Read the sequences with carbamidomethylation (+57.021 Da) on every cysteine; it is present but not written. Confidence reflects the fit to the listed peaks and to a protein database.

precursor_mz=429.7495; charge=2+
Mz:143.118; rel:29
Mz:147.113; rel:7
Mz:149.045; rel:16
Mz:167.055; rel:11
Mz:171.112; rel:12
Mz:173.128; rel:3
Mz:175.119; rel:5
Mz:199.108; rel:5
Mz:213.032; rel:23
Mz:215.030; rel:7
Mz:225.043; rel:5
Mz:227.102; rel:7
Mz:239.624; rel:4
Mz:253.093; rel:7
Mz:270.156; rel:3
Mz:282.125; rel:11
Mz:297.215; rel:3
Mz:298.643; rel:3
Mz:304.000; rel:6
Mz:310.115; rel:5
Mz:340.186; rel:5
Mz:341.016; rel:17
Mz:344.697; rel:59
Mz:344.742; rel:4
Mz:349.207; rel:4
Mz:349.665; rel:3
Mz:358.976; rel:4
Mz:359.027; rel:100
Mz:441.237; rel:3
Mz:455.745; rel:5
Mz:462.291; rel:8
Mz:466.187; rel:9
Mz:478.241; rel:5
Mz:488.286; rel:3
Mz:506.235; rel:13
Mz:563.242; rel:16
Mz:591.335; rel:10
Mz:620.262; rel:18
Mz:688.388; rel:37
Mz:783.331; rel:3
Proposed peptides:
- AVPELTTK, probability 99%
Modifications: none; Formula: C38H67N9O13; Calculated mass: 857.4858 Da; Precursor error: -1.6 ppm; Backbone bonds with an ion: 5 of 7; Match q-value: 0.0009; Taxon: Danio rerio; Neutral mass: 857.484 Da
Matched peaks: 147.113 = y1; 349.207 = y3; 462.291 = y4; 591.335 = y5; 688.388 = y6; 344.697 = y6^2; 171.112 = b2; 143.118 = a2; 340.186 = int PEL; 441.237 = int PELT

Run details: Source organism: Danio rerio. Outer segments isolated from dissected retinae, sucrose gradient enrichment, iST kit digestion (trypsin), iRT spike-in; nanoLC C18 (M-Class) on Q Exactive HF-X, DDA top20 HCD, label-free quantification. The sample: material: photoreceptor outer segments (retina); genotype: bbs1 knockout; time: adult, 5 months; extract: sucrose gradient enriched outer segments. Enzyme used for proteolysis: trypsin. Method used for fragmentation: HCD.